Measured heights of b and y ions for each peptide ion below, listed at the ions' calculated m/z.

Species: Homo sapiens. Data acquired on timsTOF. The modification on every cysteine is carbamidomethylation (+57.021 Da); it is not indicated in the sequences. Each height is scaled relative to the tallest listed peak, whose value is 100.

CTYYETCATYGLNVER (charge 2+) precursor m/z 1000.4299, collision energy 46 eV
```text
262.086(25) = b2
304.162(31) = y2
425.149(77) = b3
517.273(67) = y4
588.212(37) = b4
687.378(53) = y6
717.255(58) = b5
818.303(13) = b6
850.442(43) = y7
951.489(33) = y8
1022.527(100) = y9
1182.557(39) = y10
1283.605(35) = y11
1575.711(18) = y13
```

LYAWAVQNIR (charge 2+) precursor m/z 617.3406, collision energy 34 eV
```text
402.246(40) = y3
530.305(29) = y4
605.308(83) = b5
629.373(67) = y5
700.410(36) = y6
886.489(100) = y7
957.526(73) = y8
1120.590(22) = y9
```

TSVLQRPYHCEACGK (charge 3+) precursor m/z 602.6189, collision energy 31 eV
```text
288.155(46) = b3
435.202(37) = y4
473.261(36) = b8(2+)
724.275(37) = y6
759.851(100) = y12(2+)
809.385(51) = y13(2+)
852.901(55) = y14(2+)
1121.450(28) = y9
```

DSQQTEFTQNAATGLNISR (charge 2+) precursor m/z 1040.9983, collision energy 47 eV
```text
331.125(65) = b3
459.183(74) = b4
489.278(44) = y4
560.231(48) = b5
659.383(14) = y6
689.274(65) = b6
760.431(100) = y7
831.468(45) = y8
902.505(72) = y9
937.390(32) = b8
1016.548(29) = y10
1065.448(35) = b9
1144.607(32) = y11
```

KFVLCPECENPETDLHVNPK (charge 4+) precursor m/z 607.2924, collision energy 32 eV
```text
244.166(25) = y2
358.208(30) = y3
373.207(33) = b6(2+)
375.239(23) = b3
437.728(33) = b7(2+)
457.277(16) = y4
462.251(41) = y8(2+)
488.323(60) = b4
575.299(53) = y10(2+)
594.336(13) = y5
632.320(35) = y11(2+)
648.354(100) = b5
707.420(35) = y6
745.407(10) = b6
776.857(24) = y13(2+)
822.447(22) = y7
860.371(21) = b14(2+)
874.449(41) = b7
889.904(28) = y15(2+)
923.495(22) = y8
1052.537(25) = y9
1149.590(22) = y10
1277.565(29) = b10
```

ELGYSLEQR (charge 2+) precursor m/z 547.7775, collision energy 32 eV
```text
303.178(36) = y2
432.220(60) = y3
545.304(11) = y4
632.336(100) = y5
795.400(43) = y6
852.421(96) = y7
965.505(42) = y8
```

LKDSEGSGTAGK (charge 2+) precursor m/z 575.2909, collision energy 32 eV
```text
357.213(70) = b3
376.219(20) = y4
433.241(82) = y5
520.273(70) = y6
573.288(65) = b5
577.294(28) = y7
706.337(45) = y8
793.369(100) = y9
908.396(73) = y10
946.448(17) = b10
```

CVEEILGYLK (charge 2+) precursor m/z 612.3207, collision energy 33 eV
```text
260.106(70) = b2
260.197(53) = y2
423.260(100) = y3
480.282(28) = y4
518.192(75) = b4
593.366(53) = y5
631.276(21) = b5
706.450(53) = y6
801.381(19) = b7
835.492(50) = y7
964.444(34) = b8
964.535(13) = y8
```

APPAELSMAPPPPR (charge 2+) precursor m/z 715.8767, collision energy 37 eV
```text
337.187(81) = b4
466.277(69) = y4
563.330(8) = y5
666.346(100) = b7
868.423(30) = b9
1062.529(31) = b11
```

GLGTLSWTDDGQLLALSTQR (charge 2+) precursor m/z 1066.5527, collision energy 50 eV
```text
442.266(72) = b5
491.257(100) = y4
529.298(94) = b6
604.341(59) = y5
675.378(100) = y6
715.377(45) = b7
788.462(62) = y7
901.547(10) = y8
1046.479(66) = b10
1086.627(60) = y10
1417.728(26) = y13
```

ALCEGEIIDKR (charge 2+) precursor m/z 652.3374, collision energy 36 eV
```text
303.214(65) = y2
418.241(52) = y3
474.202(59) = b4
531.223(17) = b5
531.325(38) = y4
644.409(60) = y5
660.266(55) = b6
773.350(51) = b7
773.452(54) = y6
830.473(100) = y7
959.516(82) = y8
1119.546(76) = y9
```

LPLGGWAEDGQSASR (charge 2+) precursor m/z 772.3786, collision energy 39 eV
```text
211.144(49) = b2
333.188(25) = y3
381.250(28) = b4
420.220(11) = y4
438.271(100) = b5
605.300(32) = y6
624.350(24) = b6
695.388(19) = b7
720.327(78) = y7
849.370(18) = y8
920.407(26) = y9
1106.486(21) = y10
1163.508(16) = y11
1220.529(15) = y12
1333.613(24) = y13
```